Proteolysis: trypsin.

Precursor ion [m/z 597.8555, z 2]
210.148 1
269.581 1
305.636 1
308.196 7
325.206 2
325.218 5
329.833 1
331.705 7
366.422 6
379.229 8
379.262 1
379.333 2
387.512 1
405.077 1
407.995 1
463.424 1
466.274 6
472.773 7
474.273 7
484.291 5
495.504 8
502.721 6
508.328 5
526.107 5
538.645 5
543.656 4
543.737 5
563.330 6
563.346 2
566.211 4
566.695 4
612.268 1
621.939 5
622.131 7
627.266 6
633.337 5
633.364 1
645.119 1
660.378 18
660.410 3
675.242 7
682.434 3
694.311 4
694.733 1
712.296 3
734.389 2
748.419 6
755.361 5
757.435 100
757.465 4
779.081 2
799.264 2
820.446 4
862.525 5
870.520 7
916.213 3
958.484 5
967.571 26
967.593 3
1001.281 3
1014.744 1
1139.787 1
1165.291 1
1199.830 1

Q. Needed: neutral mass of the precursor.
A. Evaluating 2 × (m/z − 1.00728) gives 1193.696 Da.

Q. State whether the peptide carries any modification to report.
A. No modification to report.

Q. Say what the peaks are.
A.
mz,ion
466.274,y4+
563.330,y5+ +P
660.378,y6+ +P
757.435,y7+ +P
870.520,y8+ +L
967.571,y9+ +P
484.291,y9++
308.196,int PLP

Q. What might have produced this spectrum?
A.
- NLPLPPPPPPR, probability 99%

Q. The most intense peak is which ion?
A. The peak at m/z 757.435 is assigned to y7+, which represents the last 7 residues (PPPPPPR), charge 1+.

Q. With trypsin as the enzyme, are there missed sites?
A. No missed cleavages.